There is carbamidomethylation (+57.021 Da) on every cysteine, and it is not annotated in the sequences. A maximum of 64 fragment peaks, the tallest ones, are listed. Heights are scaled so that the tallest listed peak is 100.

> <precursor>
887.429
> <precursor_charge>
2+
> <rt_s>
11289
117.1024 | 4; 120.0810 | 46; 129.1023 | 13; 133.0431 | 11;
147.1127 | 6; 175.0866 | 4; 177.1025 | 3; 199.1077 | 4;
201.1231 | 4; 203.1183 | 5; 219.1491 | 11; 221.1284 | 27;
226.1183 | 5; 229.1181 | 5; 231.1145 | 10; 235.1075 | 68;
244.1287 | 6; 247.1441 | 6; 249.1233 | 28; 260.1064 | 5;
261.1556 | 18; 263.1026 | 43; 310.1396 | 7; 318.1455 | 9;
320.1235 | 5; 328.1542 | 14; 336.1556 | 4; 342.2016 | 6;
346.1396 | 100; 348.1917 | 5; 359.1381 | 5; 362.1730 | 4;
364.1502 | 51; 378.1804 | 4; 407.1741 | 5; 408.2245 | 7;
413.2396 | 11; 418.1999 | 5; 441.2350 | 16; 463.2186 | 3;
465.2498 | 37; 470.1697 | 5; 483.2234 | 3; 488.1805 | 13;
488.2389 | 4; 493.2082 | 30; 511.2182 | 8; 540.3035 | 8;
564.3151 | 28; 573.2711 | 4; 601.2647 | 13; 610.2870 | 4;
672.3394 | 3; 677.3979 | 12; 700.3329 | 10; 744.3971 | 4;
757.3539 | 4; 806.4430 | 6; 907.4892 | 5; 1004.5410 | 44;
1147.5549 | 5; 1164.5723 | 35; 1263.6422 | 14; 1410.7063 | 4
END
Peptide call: DFTFVCPTEIVGFNK
Probability: 99%
PTMs: only the fixed ones
Theoretical neutral mass: 1772.8444 Da
Cleavages seen: 13 of 14
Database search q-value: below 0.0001
Source protein: Alkyl hydroperoxide reductase C (L490_3592, A0ABR4RPL5)
Protein's organism: Bordetella bronchiseptica
Precursor neutral mass: 1772.843 Da
Stretches of unproven order: D1-F2
Annotated peaks: 346.1396 -> b3-H2O, 235.1075 -> a2, 364.1502 -> b3, 120.0810 -> F immonium, 1004.5410 -> y9, 263.1026 -> b2, 465.2498 -> y4, 1164.5723 -> y10, 493.2082 -> b4-H2O, 249.1233 -> int. FT, 564.3151 -> y5, 221.1284 -> int. FT-CO, 261.1556 -> y2, 441.2350 -> int. PTEI, 1263.6422 -> y11, 129.1023 -> y1-H2O, 488.1805 -> int. CPTE, 677.3979 -> y6, 133.0431 -> C(cam) immonium, 219.1491 -> int. FV-CO, 231.1145 -> int. FT-H2O, 511.2182 -> b4, 540.3035 -> int. PTEIV, 408.2245 -> y3, 806.4430 -> y7, 147.1127 -> y1, 342.2016 -> int. EIV, 244.1287 -> y2-NH3, 247.1441 -> int. FV, 907.4892 -> y8, 359.1381 -> int. CPT, 260.1064 -> int. VC, 348.1917 -> int. TFV, 1147.5549 -> y10-NH3, 407.1741 -> int. FVC, 610.2870 -> b5, 199.1077 -> int. PT, 336.1556 -> a3, 1410.7063 -> y12, 483.2234 -> a4

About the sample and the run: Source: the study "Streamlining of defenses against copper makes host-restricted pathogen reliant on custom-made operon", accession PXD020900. Species: Bordetella bronchiseptica. The sample: material: cells; medium: Stainer-Scholte medium. Digestion of the proteins employed trypsin. Acquired on Q Exactive.